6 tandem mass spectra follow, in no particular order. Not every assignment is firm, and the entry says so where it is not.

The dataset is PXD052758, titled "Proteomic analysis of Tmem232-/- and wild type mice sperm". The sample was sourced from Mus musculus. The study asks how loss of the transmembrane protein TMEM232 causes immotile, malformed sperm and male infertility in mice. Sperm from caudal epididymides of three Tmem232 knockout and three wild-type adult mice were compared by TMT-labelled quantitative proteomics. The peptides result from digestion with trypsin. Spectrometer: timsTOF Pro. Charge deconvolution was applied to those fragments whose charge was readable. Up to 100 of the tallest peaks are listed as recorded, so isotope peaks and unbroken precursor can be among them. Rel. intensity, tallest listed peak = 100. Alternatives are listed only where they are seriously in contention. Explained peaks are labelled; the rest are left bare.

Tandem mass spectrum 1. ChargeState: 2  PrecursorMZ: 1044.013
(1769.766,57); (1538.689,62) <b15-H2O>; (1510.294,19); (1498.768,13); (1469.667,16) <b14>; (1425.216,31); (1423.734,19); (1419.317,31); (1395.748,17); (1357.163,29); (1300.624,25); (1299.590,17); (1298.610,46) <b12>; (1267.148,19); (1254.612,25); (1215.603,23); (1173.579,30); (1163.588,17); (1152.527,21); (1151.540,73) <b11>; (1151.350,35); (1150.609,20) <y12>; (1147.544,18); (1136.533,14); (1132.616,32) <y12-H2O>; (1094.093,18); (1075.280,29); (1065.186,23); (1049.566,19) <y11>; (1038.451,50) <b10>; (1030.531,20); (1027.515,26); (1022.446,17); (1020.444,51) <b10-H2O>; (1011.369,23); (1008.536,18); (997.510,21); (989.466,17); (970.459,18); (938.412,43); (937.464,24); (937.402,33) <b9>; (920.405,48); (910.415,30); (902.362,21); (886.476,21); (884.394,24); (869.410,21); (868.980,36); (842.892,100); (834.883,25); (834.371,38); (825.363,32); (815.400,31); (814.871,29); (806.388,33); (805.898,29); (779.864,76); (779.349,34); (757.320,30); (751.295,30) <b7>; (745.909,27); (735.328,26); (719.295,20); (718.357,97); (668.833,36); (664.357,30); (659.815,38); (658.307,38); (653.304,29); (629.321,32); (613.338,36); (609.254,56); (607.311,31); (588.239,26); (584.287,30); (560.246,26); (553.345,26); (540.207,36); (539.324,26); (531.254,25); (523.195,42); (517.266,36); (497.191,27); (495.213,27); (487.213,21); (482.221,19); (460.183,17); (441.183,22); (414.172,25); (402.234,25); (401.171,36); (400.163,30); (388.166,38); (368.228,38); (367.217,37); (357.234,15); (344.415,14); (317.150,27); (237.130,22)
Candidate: YFGGNPDSVTIFGNSAGAISI - 0.65

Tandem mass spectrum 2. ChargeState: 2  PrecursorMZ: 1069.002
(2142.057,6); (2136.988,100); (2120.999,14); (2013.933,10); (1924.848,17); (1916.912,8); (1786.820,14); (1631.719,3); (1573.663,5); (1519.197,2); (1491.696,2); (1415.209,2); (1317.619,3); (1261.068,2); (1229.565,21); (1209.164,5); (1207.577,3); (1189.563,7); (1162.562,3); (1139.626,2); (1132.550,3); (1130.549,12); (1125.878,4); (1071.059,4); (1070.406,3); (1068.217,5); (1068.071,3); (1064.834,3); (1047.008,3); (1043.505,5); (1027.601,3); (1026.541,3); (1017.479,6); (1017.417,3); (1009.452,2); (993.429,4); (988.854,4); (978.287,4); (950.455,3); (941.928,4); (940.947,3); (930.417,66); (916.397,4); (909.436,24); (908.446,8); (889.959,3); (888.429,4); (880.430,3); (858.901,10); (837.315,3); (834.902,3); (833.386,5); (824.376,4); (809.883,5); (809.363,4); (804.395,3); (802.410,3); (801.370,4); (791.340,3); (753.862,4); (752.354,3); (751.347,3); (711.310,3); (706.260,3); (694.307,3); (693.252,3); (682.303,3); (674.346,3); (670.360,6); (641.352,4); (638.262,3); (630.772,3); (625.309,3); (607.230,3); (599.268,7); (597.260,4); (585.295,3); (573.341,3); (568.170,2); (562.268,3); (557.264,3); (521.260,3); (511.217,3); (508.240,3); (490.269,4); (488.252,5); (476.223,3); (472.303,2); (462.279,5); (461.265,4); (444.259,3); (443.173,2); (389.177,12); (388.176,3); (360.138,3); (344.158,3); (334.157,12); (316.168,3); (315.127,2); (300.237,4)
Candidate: unidentified

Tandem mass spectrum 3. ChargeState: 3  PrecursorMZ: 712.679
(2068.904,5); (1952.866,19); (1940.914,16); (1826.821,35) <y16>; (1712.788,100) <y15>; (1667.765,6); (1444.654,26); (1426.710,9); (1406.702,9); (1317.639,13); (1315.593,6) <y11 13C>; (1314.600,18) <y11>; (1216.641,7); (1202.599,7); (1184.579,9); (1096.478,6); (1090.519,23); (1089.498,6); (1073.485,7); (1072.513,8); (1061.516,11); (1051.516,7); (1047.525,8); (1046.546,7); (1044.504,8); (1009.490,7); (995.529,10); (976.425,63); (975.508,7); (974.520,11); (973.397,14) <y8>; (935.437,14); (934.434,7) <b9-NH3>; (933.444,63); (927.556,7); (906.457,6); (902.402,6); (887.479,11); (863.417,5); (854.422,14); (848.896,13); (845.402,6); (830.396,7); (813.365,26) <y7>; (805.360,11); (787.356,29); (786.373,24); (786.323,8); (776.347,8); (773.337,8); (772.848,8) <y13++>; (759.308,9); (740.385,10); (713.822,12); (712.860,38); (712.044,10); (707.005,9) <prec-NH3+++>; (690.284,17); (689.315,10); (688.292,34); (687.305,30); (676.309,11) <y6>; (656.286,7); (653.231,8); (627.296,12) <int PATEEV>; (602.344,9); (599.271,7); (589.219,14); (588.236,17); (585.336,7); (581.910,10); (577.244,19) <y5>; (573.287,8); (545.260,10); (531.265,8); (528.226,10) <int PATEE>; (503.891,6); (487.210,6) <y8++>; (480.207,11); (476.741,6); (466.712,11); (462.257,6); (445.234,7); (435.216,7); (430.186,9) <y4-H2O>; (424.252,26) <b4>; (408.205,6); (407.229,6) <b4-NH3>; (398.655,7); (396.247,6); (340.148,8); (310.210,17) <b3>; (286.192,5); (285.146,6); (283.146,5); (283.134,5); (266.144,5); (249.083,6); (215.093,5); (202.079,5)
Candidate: PVLNPATEEVIC(cam)HVEEGDK - 0.90
Mods: carbamidomethylation on C12
Share of listed intensity explained: 26%
Bonds covered: 8 of 18

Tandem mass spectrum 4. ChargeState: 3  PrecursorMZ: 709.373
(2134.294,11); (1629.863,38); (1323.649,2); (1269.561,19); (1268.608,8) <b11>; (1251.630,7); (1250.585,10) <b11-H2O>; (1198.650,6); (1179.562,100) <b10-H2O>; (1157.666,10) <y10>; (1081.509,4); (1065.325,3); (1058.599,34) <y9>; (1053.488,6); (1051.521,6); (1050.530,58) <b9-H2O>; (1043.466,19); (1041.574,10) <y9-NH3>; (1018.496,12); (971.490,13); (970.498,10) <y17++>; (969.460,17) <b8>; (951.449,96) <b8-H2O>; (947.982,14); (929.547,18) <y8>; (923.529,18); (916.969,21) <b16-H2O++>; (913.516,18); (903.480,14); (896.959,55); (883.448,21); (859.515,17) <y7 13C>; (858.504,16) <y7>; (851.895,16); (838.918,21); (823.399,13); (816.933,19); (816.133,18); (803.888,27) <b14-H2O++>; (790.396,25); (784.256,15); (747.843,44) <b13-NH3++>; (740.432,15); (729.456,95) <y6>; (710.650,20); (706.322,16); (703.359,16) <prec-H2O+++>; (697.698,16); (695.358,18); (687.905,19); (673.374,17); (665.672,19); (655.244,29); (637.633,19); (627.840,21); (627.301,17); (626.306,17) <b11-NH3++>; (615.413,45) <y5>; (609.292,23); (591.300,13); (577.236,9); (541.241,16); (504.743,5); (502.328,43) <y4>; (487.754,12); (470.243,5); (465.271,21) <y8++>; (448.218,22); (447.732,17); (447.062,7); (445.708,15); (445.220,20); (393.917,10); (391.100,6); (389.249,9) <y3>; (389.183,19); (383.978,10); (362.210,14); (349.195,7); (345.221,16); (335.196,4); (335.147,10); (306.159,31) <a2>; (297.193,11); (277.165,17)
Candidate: WFHP(ox)NITGVEAENLLLTR - 0.55; alternatively W(ox)FHPNITGVEAENLLLTR - 0.10; alternatively WFH(ox)PNITGVEAENLLLTR - 0.05

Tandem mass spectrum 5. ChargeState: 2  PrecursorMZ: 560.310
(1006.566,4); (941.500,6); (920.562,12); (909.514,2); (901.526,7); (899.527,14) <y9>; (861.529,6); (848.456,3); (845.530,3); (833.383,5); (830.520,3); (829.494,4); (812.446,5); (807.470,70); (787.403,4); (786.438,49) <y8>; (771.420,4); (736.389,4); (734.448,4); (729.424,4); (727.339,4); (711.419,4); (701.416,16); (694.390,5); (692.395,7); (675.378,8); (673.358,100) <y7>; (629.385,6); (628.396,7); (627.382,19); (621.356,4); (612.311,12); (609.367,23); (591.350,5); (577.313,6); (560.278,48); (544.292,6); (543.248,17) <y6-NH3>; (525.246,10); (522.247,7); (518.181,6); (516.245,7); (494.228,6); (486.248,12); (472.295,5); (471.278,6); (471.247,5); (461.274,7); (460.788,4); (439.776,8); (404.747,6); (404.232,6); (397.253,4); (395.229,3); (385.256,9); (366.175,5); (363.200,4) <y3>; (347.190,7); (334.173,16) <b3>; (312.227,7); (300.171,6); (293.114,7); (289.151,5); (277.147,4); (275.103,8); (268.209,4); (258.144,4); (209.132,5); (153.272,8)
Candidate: GYLLIGS(-h2o)ATSR - 0.30; alternatively GYLLIGSAT(-h2o)SR - 0.05

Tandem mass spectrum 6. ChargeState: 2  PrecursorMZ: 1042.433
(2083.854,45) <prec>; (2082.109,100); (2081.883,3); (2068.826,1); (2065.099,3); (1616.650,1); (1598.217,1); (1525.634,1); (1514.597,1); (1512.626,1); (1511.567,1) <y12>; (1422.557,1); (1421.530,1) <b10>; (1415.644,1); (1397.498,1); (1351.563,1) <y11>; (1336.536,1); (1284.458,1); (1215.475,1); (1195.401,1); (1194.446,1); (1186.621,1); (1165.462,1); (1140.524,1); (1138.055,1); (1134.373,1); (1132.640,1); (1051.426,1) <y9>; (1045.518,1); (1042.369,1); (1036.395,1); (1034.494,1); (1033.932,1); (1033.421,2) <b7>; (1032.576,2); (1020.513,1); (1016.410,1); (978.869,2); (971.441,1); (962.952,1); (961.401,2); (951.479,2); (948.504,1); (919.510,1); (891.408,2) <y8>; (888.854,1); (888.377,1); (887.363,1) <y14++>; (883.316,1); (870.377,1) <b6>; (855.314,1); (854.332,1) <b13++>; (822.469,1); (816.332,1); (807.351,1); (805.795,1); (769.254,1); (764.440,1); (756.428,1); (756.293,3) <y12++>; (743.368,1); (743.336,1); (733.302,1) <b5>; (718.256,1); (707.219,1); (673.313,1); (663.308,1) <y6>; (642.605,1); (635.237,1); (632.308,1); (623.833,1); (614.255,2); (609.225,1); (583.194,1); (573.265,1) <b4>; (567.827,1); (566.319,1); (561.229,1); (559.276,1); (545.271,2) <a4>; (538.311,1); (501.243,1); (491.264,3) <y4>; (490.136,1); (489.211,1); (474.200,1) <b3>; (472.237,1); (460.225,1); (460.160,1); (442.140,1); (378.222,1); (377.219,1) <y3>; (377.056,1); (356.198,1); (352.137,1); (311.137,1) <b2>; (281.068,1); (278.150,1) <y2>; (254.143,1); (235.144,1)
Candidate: YFYVC(cam)HYC(cam)PMGN(deam)NVMK - 0.70; alternatively YFYVC(cam)HYC(cam)PMGNN(deam)VMK - 0.05